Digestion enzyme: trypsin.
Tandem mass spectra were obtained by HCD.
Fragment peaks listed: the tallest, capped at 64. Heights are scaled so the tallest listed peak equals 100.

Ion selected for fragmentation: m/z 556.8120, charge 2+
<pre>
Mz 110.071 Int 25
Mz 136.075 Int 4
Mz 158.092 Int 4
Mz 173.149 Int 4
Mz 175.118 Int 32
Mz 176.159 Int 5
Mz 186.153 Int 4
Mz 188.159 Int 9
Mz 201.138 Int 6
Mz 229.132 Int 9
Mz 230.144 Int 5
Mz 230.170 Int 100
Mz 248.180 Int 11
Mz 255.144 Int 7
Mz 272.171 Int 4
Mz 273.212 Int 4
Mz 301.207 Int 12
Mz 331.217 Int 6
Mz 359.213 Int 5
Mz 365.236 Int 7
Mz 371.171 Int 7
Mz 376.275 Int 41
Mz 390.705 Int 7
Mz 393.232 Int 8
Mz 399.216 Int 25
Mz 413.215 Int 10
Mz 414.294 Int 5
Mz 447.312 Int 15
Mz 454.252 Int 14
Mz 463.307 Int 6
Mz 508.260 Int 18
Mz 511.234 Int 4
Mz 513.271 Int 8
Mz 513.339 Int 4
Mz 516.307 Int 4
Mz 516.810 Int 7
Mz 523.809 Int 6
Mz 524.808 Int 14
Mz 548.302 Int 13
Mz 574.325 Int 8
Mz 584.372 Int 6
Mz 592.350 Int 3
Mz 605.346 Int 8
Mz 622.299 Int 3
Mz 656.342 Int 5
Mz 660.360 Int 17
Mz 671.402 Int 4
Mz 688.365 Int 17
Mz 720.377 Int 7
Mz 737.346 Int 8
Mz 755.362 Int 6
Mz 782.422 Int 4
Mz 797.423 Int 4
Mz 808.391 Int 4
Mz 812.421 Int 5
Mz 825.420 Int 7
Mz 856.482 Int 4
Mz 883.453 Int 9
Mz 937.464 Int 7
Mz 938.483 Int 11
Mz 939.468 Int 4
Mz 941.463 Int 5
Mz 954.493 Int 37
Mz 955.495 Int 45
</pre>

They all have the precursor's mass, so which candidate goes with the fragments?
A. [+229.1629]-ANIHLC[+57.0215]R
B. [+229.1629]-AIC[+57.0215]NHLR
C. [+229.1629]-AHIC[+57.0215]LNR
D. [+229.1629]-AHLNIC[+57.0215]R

The answer is B. Totals of matched b and y ions: 3 for A, 8 for B, 3 for C and 3 for D.

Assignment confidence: 98%
Assignments: {"Imm-H": 110.071, "y1-NH3": 158.092, "y1": 175.118, "whole tag": 230.170, "a1": 273.212, "b1": 301.207, "b5++": 413.215, "b2": 414.294, "prec-NH3++": 548.302, "b3": 574.325, "b4": 688.365, "a5": 797.423, "b5-NH3": 808.391, "y6": 812.421, "b5": 825.420}